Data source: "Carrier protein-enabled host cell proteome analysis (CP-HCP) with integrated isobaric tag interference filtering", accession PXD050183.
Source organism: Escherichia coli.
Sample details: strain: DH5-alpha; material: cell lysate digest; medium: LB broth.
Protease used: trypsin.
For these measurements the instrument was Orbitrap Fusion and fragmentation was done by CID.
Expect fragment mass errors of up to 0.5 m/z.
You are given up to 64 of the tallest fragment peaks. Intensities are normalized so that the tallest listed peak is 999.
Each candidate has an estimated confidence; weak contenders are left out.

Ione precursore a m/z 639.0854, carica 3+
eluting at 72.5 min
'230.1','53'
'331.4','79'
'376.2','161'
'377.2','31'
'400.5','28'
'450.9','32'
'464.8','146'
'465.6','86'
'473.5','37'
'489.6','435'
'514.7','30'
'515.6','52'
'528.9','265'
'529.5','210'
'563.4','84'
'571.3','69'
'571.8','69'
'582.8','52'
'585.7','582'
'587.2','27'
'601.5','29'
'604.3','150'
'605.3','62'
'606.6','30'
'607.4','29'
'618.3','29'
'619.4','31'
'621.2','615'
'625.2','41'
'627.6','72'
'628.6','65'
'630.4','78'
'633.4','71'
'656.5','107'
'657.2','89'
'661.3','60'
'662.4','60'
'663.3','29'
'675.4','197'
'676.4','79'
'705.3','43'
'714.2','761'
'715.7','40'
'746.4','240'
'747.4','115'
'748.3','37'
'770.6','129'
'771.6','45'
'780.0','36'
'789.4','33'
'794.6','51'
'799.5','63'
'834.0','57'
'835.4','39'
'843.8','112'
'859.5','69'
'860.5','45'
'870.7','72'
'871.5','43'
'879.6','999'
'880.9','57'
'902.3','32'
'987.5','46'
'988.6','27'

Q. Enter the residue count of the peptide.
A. 11 residues in total.

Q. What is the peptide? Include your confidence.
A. [TMT6plex]-VK[TMT6plex]LEQIAADIK[TMT6plex], high

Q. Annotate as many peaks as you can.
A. y1 376.2 | y1 M+1 377.2 | b4²⁺ 464.8 | y2 489.6 | b5²⁺ 528.9 | b6²⁺ 585.7 | y3 604.3 | y3 M+1 605.3 | b7²⁺ 621.2 | b8²⁺ 656.5 | y4 675.4 | y4 M+1 676.4 | b9²⁺ 714.2 | y5 746.4 | y5 M+1 747.4 | b10²⁺ 770.6 | b3 799.5 | y6 859.5 | y6 M+1 860.5 | y7 987.5 | y7 M+1 988.6

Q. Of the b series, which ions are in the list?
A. b3, b4, b5, b6, b7, b8, b9 and b10.

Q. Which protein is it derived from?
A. Chaperone SurA (surA, P0ABZ8), residues 305 to 315.

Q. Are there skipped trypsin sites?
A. Uncut after K2; total 1.